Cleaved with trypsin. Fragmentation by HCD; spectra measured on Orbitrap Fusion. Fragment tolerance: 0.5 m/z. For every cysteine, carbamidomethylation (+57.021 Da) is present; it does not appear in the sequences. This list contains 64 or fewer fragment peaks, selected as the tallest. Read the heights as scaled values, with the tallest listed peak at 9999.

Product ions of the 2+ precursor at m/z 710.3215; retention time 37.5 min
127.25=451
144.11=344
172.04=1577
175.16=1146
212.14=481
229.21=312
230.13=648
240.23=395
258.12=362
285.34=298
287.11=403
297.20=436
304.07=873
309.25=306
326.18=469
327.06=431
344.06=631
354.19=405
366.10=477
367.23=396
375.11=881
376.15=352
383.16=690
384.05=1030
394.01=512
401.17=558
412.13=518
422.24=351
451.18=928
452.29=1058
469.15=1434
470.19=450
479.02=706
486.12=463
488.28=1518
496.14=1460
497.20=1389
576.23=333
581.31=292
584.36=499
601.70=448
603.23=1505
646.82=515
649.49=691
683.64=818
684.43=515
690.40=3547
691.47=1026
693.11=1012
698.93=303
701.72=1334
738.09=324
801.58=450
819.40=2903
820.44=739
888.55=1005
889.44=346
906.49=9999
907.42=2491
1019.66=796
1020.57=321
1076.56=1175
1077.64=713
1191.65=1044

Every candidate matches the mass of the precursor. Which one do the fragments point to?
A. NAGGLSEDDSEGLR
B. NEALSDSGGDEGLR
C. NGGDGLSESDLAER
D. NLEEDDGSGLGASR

The answer is C. The b and y ions that match come to 1 for A, 2 for B, 16 for C and 4 for D.

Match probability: 99%
Peak annotations: 175.16 [y1], 304.07 [y2], 375.11 [y3], 488.28 [y4], 603.23 [y5], 690.40 [y6], 819.40 [y7], 906.49 [y8], 1019.66 [y9], 1076.56 [y10], 1191.65 [y11], 172.04 [b2], 229.21 [b3], 344.06 [b4], 401.17 [b5], 287.11 [y2-NH3], 888.55 [y8-H2O], 212.14 [b3-NH3], 326.18 [b4-H2O], 383.16 [b5-H2O], 384.05 [b5-NH3], 496.14 [b6-H2O], 584.36 [b7-NH3], 144.11 [a2], 486.12 [a6], 691.47 [y6 isotope], 820.44 [y7 isotope], 907.42 [y8 isotope], 1020.57 [y9 isotope], 1077.64 [y10 isotope]